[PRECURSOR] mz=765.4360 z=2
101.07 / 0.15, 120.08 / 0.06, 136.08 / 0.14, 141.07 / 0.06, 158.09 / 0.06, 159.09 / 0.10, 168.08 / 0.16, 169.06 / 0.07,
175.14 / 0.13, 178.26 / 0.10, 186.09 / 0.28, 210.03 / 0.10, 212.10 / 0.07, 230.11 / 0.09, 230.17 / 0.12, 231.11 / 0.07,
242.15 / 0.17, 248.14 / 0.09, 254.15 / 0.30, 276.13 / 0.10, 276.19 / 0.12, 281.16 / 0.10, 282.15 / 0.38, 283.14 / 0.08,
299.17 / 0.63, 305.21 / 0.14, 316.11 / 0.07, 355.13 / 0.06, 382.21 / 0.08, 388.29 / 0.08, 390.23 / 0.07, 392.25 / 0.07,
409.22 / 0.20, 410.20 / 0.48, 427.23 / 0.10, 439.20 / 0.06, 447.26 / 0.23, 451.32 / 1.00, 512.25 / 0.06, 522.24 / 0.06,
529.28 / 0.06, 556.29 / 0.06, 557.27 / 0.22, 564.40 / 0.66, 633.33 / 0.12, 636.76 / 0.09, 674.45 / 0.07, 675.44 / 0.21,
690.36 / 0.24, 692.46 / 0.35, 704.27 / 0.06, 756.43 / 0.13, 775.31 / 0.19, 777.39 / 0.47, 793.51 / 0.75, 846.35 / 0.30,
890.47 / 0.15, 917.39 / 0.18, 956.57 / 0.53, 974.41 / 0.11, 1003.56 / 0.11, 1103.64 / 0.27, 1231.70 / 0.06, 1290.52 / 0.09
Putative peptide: QGIQFYTQLK(tmtpro)
Estimated confidence: firm, 99%
Competing matches: -
Mods: a TMTpro tag on K10
Mass error: +0.0 ppm
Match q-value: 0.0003
From protein: Methylmalonate-semialdehyde/malonate-semialdehyde dehydrogenase [acylating], mitochondrial (Aldh6a1, Q9EQ20)
Location: 501-510
Protein's organism: Mus musculus
Annotated peaks:
101.07 / 0.15 "a1", 120.08 / 0.06 "imm. F", 136.08 / 0.14 "imm. Y", 141.07 / 0.06 "n/a", 158.09 / 0.06 "a2", 159.09 / 0.10 "n/a", 168.08 / 0.16 "b2-H2O", 169.06 / 0.07 "b2-NH3",
175.14 / 0.13 "n/a", 178.26 / 0.10 "n/a", 186.09 / 0.28 "b2", 210.03 / 0.10 "n/a", 212.10 / 0.07 "int TQ-H2O", 230.11 / 0.09 "int TQ", 230.17 / 0.12 "n/a", 231.11 / 0.07 "n/a",
242.15 / 0.17 "int IQ", 248.14 / 0.09 "int QF-CO", 254.15 / 0.30 "n/a", 276.13 / 0.10 "int QF", 276.19 / 0.12 "n/a", 281.16 / 0.10 "b3-H2O", 282.15 / 0.38 "b3-NH3", 283.14 / 0.08 "n/a",
299.17 / 0.63 "b3", 305.21 / 0.14 "intact tag", 316.11 / 0.07 "n/a", 355.13 / 0.06 "n/a", 382.21 / 0.08 "n/a", 388.29 / 0.08 "n/a", 390.23 / 0.07 "n/a", 392.25 / 0.07 "n/a",
409.22 / 0.20 "b4-H2O", 410.20 / 0.48 "b4-NH3", 427.23 / 0.10 "b4", 439.20 / 0.06 "int QFY", 447.26 / 0.23 "n/a", 451.32 / 1.00 "y1", 512.25 / 0.06 "n/a", 522.24 / 0.06 "n/a",
529.28 / 0.06 "n/a", 556.29 / 0.06 "b5-H2O", 557.27 / 0.22 "b5-NH3", 564.40 / 0.66 "y2", 633.33 / 0.12 "n/a", 636.76 / 0.09 "n/a", 674.45 / 0.07 "y3-H2O", 675.44 / 0.21 "y3-NH3",
690.36 / 0.24 "n/a", 692.46 / 0.35 "y3", 704.27 / 0.06 "n/a", 756.43 / 0.13 "precursor-H2O²⁺", 775.31 / 0.19 "n/a", 777.39 / 0.47 "n/a", 793.51 / 0.75 "y4", 846.35 / 0.30 "n/a",
890.47 / 0.15 "n/a", 917.39 / 0.18 "n/a", 956.57 / 0.53 "y5", 974.41 / 0.11 "n/a", 1003.56 / 0.11 "n/a", 1103.64 / 0.27 "y6", 1231.70 / 0.06 "y7", 1290.52 / 0.09 "n/a"

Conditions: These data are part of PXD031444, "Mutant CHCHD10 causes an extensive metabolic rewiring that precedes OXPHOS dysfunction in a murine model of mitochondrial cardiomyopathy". The sample analysed here came from Mus musculus. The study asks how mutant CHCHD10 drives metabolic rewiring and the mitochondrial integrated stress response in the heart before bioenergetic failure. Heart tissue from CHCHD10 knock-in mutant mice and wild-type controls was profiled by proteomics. The proteins underwent trypsin digestion. Fragment spectra were generated by HCD and measured on Orbitrap Fusion Lumos.